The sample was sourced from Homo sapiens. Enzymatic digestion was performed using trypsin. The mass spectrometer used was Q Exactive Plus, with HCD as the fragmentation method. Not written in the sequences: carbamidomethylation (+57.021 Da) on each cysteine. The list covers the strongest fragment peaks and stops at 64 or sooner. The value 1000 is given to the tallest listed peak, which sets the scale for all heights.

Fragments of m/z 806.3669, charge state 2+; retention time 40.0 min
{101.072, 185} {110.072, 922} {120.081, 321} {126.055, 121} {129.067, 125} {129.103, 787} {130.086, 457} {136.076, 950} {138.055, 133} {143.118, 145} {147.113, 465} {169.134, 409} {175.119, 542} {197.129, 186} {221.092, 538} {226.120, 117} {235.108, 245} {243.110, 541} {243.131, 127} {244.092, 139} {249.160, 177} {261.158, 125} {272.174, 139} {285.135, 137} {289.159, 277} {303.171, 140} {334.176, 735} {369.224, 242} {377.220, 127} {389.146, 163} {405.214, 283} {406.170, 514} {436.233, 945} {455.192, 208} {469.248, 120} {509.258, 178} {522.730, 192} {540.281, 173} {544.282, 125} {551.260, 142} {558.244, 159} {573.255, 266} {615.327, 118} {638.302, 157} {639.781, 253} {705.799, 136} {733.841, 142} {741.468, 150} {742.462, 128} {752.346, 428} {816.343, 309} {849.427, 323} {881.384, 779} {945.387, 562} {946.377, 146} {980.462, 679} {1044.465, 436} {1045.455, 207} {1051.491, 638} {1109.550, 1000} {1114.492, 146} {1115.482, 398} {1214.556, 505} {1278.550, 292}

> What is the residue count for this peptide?
13 residues long.

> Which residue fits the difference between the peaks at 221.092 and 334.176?
The gap comes to 113.084. The residue that fits is leucine or isoleucine (L/I), residue mass 113.084.

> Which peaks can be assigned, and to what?
175.119 (y1), 289.159 (y2), 573.255 (y4), 816.343 (y6), 945.387 (y7), 1044.465 (y8), 522.730 (y8^2+), 1115.482 (y9), 558.244 (y9^2+), 1278.550 (y10), 639.781 (y10^2+), 221.092 (b2), 334.176 (b3), 509.258 (y4-CH4SO), 638.302 (y5-CH4SO), 752.346 (y6-CH4SO), 881.384 (y7-CH4SO), 1051.491 (y9-CH4SO), 1214.556 (y10-CH4SO), 405.214 (int(GIYA)), 110.072 (imm. H), 136.076 (imm. Y)

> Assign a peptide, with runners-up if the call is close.
YGIYAVENEHM(ox)NR
Posterior probability: 0.99